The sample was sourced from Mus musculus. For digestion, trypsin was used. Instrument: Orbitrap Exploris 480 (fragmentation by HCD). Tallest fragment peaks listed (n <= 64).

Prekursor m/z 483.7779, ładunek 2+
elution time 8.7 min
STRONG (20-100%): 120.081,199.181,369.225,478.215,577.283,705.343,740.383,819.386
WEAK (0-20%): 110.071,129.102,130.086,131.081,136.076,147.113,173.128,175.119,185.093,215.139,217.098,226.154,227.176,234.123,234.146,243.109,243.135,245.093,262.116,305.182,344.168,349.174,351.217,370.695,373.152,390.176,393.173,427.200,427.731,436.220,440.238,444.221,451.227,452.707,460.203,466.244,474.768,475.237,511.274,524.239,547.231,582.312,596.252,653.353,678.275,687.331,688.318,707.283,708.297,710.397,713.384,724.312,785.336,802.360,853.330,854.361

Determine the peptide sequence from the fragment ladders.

A precursor at m/z 483.7779 with charge 2+ means a neutral mass of 965.541 Da.

y series (read from the C-terminus; start 19.018, water plus a proton):
y1 175.119: +156.101 = R
y3 440.238: +265.119 = a gap, perhaps H + Q
y4 511.274: +71.036 = A
y5 582.312: +71.038 = A
y6 653.353: +71.041 = A
y7 740.383: +87.030 = S
Last y ion to whole peptide (MH+): 226.17 = perhaps L/I + L/I

Sequence with mass gaps: [226.17]SAAA[265.119]R.

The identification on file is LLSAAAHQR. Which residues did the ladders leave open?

LL accounts for the 226.17 gap (calc. 226.168).
HQ accounts for the 265.119 gap (calc. 265.117).
The peptide's calculated mass is 965.541 Da.

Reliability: 0.99
Labelled peaks: 740.383 is y7, 199.181 is a2, 175.119 is y1, 370.695 is y7^2+, 582.312 is y5, 653.353 is y6, 110.071 is Imm-H, 227.176 is b2, 511.274 is y4, 440.238 is y3
Apparently also in the isolation window: FNQVESDK (2+), giving 147.113 is y1, 349.174 is y3, 390.176 is b3, 478.215 is y4, 577.283 is y5, 705.343 is y6, 819.386 is y7